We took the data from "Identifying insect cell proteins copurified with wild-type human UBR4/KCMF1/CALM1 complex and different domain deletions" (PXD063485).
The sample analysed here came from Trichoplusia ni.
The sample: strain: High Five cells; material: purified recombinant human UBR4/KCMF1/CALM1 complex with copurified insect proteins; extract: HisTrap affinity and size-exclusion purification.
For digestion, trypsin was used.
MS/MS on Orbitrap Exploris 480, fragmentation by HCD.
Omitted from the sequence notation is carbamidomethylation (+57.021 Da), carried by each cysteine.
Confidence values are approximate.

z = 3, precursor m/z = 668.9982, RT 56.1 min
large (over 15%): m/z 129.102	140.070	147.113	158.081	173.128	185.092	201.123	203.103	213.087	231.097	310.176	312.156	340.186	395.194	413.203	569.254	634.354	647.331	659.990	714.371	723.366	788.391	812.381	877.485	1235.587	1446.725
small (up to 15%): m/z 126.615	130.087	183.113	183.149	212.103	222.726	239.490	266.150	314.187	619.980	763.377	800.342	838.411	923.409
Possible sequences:
1) ETVTEPLENDKDPNIYK | firm
PTMs: none
Monoisotopic mass: 2003.9688 Da
Intensity explained: 62%
What each peak is: 129.10 -> y1-H2O, 130.09 -> y1-NH3, 147.11 -> y1, 173.13 -> TV-CO internal, 183.11 -> TV-H2O internal, 201.12 -> TV internal, 203.10 -> a2, 212.10 -> PN internal, 213.09 -> b2-H2O, 231.10 -> b2, 310.18 -> y2, 312.16 -> b3-H2O, 340.19 -> EPL internal, 413.20 -> b4-H2O, 569.25 -> PLEND internal, 634.35 -> y5, 723.37 -> y12²⁺, 838.41 -> y14²⁺, 877.49 -> y7, 1235.59 -> y10